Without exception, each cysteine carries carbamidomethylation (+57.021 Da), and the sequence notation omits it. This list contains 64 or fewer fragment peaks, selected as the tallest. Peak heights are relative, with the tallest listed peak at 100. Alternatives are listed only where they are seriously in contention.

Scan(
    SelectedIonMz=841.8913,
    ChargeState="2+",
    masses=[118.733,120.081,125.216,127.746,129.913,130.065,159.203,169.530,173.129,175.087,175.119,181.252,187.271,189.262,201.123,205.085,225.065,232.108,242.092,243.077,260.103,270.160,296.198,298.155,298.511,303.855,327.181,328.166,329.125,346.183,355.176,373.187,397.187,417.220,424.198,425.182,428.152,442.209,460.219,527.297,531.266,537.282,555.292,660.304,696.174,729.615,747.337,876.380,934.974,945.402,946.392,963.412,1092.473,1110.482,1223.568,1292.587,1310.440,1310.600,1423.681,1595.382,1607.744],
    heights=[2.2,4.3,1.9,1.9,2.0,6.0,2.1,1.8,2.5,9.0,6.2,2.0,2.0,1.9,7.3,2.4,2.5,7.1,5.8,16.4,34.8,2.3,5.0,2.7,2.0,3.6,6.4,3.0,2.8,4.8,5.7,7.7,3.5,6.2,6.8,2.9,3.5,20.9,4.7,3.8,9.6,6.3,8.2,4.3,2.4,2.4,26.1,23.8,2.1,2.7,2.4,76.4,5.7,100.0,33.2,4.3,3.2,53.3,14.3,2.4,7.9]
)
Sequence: GW[+15.9949]LSLFSESENAGNR, favoured, 75%
Neutral mass: 1681.768 Da
Assignments:
y10 1110.482
y9 963.412
y12 1310.600
b2 260.103
y11 1223.568
y7 747.337
y8 876.380
b4-H2O 442.209
y13 1423.681
y5 531.266
b5-H2O 555.292
y14-H2O 1607.744
b3 373.187
int LS 201.123
a2 232.108
y4 417.220
y1 175.119
b2-H2O 242.092
y10-H2O 1092.473
b3-H2O 355.176
y3 346.183
b4 460.219
y12-H2O 1292.587
Imm-F 120.081
y6 660.304
y9-H2O 945.402
int LS-CO 173.129
y9-NH3 946.392

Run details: Sample organism: Nitrososphaera viennensis EN76. Membrane fractions were isolated by ultracentrifugation, solubilised with DDM and separated by 3-12% BN-PAGE or 15% SDS-Tricine-PAGE. Gel bands were reduced, alkylated and digested with trypsin, chymotrypsin or GluC, then desalted on C18 StageTips. Analysis by nanoLC-MS/MS on a Q Exactive HF-X with HCD. Sample conditions: strain: EN76; material: membrane fraction; medium: freshwater medium with ammonium chloride and pyruvate; setting: continuous bioreactor culture; extract: n-dodecyl-beta-D-maltoside solubilised membrane proteins, gel bands. The protein sample was treated with trypsin for digestion. Multiply charged fragments may be listed at their singly charged m/z, since the data were charge-deconvoluted.